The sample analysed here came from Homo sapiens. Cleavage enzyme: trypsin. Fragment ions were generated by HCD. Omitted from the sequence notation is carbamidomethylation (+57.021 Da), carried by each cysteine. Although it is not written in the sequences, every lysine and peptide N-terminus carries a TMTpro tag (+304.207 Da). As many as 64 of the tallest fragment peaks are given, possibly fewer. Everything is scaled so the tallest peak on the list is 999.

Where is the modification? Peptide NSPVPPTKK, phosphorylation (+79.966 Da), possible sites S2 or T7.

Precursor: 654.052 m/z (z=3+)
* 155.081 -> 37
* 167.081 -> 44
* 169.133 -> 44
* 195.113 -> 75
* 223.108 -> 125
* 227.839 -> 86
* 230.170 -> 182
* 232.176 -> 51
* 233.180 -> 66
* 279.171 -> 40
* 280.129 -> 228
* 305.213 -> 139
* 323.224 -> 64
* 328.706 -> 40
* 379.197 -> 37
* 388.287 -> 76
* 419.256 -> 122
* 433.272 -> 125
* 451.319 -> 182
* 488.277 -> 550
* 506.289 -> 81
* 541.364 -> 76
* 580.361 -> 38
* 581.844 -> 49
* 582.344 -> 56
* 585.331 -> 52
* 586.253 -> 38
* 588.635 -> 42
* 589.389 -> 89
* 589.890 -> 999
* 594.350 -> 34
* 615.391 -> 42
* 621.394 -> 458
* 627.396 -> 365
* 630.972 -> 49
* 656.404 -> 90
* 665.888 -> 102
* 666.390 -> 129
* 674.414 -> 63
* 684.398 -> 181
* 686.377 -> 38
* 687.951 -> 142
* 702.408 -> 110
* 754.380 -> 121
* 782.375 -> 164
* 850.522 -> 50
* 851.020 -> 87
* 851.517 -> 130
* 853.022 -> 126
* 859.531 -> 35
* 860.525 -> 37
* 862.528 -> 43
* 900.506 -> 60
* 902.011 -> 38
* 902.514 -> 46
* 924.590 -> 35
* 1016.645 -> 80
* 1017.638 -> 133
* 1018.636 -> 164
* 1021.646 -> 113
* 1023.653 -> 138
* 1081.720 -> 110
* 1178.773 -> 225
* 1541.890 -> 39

The site turns out to be S2: NS(+79.97)PVPPTKK. y5++ at 589.890, b4 at 782.375 and y5 at 1178.773: consistent with S2, not with T7.

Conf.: 99%
Identified fragments: 195.113 = internal-PP, 305.213 = cleaved tag, 419.256 = b1, 451.319 = y1, 488.277 = b2-H3PO4, 541.364 = y4++, 585.331 = b3-H3PO4, 586.253 = b2, 589.890 = y5++, 621.394 = precursor-H3PO4+++, 684.398 = b4-H3PO4, 687.951 = y7++, 754.380 = a4, 782.375 = b4, 1081.720 = y4, 1178.773 = y5, 1541.890 = y8